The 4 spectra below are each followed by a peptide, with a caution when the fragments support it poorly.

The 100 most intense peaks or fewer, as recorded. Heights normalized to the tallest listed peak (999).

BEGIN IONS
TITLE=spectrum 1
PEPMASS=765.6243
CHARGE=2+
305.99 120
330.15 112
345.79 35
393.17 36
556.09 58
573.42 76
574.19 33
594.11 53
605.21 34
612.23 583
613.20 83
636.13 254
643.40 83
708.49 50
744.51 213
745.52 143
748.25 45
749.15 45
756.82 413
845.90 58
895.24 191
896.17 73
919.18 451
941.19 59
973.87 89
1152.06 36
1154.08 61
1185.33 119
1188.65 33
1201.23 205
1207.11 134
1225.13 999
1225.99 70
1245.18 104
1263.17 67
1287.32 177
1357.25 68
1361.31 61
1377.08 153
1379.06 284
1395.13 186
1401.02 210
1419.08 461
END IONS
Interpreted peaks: -
Peptide: not identified
Observed mass: 1529.234 Da

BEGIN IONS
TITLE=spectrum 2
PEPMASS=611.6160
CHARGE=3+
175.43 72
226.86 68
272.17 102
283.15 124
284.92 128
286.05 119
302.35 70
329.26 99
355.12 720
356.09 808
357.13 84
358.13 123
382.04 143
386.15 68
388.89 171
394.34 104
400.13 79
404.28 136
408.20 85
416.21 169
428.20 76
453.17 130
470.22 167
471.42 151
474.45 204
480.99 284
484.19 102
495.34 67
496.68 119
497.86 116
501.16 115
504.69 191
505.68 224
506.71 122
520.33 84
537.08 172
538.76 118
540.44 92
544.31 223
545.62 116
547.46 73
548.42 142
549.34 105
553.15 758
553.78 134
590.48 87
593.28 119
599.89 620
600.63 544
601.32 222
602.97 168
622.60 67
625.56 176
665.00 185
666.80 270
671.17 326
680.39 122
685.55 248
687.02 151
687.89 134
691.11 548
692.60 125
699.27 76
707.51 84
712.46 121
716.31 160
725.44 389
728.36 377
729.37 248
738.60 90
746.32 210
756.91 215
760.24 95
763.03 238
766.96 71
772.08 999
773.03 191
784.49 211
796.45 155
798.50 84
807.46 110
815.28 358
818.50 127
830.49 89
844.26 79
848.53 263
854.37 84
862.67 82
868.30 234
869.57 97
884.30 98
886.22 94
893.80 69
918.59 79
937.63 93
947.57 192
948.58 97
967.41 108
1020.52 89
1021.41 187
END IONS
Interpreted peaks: 272.17 y2, 355.12 y3-H3PO4, 394.34 b4, 453.17 y3, 474.45 b10^2+, 495.34 b5, 553.15 b12^2+, 671.17 y5, 691.11 b15^2+, 728.36 y6, 815.28 y7, 848.53 b9, 886.22 y8, 947.57 b10, 948.58 b10 M+1
Peptide: APQPTAPGQVASGAM[+15.9949]T[+79.9663]PR
Probability: 98%
Other possibilities: none
Share of listed intensity explained: 24% | Bond coverage: 9 of 17 | Observed mass: 1831.826 Da | Order not fixed by the main ion series: A1-P4, A6-Q9, A14-M15, P17-R18

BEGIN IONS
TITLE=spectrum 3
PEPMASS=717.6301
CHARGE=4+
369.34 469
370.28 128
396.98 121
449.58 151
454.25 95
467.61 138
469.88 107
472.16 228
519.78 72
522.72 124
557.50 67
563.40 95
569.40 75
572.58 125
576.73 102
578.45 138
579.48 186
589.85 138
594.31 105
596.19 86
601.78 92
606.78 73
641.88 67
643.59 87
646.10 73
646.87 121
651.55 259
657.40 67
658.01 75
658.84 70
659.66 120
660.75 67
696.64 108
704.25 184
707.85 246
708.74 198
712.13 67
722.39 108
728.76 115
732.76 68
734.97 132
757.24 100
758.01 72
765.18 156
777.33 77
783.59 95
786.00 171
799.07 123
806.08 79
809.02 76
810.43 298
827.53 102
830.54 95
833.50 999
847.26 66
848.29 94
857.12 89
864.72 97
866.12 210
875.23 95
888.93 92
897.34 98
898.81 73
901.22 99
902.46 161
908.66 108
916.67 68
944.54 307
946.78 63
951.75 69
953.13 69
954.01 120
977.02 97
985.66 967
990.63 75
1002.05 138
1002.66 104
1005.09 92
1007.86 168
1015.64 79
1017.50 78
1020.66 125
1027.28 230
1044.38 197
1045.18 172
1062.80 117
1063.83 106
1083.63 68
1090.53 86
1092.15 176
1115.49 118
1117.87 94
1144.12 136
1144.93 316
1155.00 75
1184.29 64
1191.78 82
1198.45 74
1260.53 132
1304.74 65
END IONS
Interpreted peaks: -
Peptide: not identified
Observed mass: 2866.491 Da

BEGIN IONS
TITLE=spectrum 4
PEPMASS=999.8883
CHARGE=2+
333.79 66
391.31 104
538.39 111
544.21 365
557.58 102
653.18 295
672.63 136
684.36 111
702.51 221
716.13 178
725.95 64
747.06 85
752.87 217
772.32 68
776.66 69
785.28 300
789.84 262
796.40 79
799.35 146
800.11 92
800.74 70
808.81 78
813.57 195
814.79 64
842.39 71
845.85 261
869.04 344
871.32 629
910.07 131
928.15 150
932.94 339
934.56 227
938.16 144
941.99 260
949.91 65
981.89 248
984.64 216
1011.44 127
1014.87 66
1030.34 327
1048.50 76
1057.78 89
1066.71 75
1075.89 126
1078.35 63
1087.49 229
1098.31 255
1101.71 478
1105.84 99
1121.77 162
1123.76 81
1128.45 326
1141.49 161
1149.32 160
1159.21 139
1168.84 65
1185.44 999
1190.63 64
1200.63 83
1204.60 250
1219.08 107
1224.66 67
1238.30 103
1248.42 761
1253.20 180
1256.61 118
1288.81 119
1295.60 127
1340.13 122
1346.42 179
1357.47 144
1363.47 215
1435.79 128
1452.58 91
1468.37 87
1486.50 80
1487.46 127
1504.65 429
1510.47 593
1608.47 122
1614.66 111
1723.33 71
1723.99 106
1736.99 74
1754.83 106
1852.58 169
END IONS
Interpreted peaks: 772.32 y6, 869.04 y15^2+, 871.32 y7 or b7, 1030.34 y10-H3PO4 or b10-H3PO4, 1128.45 y10, 1452.58 y13-H2O
Peptide: M[+15.9949]DVS[+79.9663]QLTAEGVT[+79.9663]QC[+57.0215]GAR
Probability: 20%
Other possibilities: M[+15.9949]DVSQLT[+79.9663]AEGVT[+79.9663]QC[+57.0215]GAR (prob. 20%)
Same sequence; the site is what is uncertain.
Observed mass: 1997.762 Da

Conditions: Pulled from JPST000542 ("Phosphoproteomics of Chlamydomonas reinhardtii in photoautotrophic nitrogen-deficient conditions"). The study asks which phosphorylation events depend on the kinase TAR1 in Chlamydomonas reinhardtii under photoautotrophic nitrogen-deficient conditions with air containing 5% CO2. Wild type, the tar1-1 mutant and a third line (C1, probably a complemented line) were sampled at 0, 0.5 and 6 h, with four replicates each, for phosphoproteomics. The sample was digested using trypsin. Recorded on LTQ Orbitrap. The fragment scans are low resolution (about ±0.5 m/z).